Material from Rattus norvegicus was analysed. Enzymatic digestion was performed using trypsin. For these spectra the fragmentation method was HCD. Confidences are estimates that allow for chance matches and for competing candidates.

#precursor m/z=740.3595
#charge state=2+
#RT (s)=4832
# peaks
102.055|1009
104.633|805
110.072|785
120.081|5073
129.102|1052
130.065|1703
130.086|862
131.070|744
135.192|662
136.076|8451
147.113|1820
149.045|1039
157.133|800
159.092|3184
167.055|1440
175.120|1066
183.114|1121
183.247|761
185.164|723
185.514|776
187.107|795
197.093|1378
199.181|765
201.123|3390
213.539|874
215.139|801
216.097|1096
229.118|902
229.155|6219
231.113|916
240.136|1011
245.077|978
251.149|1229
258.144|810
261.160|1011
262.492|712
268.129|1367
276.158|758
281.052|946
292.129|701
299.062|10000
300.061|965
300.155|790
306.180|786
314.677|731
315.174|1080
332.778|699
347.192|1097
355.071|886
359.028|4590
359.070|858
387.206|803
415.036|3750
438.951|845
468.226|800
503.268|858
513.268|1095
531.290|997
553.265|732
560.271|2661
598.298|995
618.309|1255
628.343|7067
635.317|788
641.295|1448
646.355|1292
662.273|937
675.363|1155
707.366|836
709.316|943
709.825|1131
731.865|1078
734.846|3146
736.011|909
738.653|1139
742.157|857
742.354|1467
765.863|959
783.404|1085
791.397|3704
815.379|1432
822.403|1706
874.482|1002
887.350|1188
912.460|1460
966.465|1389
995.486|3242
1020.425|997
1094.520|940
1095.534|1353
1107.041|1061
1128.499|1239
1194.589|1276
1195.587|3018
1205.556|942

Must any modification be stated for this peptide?
Yes, the peptide carries cyclisation to pyroglutamate on the N-terminus.

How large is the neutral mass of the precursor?
1478.704 Da; that is (m/z − 1.00728) times 2.

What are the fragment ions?
y1 +K = 147.11, y2 +E = 276.16, y3 +A = 347.19, y5 +WI = 646.36, y6 +H = 783.40, y7 +E = 912.46, y8++ +L = 513.27, y10++ +DE = 635.32, b8 = 1020.43, y1-H2O = 129.10, y1-NH3 = 130.09, y2-H2O = 258.14, y5-H2O = 628.34, a2 = 183.11, imm E = 102.06, imm H = 110.07, imm W = 159.09

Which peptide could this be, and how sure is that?
1) (pyro)-QVDELEHWIAEK, 0.99

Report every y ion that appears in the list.
y1, y2, y3, y5, y6, y7, y8 and y10.

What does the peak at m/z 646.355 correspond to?
m/z 646.355 corresponds to y5, i.e. the last 5 residues (WIAEK), charge 1+.